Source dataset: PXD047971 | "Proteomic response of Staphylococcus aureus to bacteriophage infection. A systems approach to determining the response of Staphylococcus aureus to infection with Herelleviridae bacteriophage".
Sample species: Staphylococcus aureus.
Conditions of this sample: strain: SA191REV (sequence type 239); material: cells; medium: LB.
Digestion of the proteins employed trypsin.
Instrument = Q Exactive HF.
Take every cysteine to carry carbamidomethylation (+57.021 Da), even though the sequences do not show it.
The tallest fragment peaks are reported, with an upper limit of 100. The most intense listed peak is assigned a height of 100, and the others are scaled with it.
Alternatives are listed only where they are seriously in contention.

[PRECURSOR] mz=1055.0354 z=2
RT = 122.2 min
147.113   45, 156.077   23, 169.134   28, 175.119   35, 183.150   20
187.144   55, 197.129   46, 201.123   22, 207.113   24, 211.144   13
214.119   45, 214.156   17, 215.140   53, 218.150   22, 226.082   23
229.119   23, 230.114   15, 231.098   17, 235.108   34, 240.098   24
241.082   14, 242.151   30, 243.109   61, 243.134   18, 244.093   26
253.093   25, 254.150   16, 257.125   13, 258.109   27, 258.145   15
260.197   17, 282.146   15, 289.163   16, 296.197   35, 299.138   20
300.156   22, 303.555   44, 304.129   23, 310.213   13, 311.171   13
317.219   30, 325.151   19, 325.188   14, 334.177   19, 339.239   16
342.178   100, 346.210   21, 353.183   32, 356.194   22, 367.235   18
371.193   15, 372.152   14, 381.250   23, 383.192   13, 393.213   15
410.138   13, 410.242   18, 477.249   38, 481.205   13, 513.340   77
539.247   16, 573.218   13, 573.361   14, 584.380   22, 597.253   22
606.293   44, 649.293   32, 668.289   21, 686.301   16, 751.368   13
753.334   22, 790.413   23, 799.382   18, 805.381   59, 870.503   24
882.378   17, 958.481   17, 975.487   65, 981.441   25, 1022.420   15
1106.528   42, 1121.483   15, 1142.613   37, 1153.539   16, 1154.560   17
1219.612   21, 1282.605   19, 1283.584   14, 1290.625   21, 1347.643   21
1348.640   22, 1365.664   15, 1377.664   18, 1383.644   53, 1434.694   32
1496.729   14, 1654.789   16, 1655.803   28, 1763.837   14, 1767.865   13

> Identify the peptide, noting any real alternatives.
1. VNQIGTLTETFDAIEMAQK	very high, 99%

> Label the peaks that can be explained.
147.113 (y(1)) | 346.210 (y(3)) | 477.249 (y(4)) | 606.293 (y(5)) | 790.413 (y(7)) | 1153.539 (y(10)) | 1282.605 (y(11)) | 1383.644 (y(12)) | 1496.729 (y(13)) | 799.382 (y(14) 2+) | 1654.789 (y(15)) | 1767.865 (y(16)) | 214.119 (b(2)) | 342.178 (b(3)) | 1763.837 (b(16)) | 258.145 (y(2)-NH3) | 325.151 (b(3)-NH3) | 300.156 (DAI internal) | 356.194 (NQI internal) | 1655.803 (y(15) isotope)

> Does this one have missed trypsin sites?
It has none.

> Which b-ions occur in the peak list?
b2, b3 and b16.

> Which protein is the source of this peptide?
Enolase (eno, O69174), residues 344 to 362.

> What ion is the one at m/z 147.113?
m/z 147.113 is y(1): the last residue (K), charge 1+.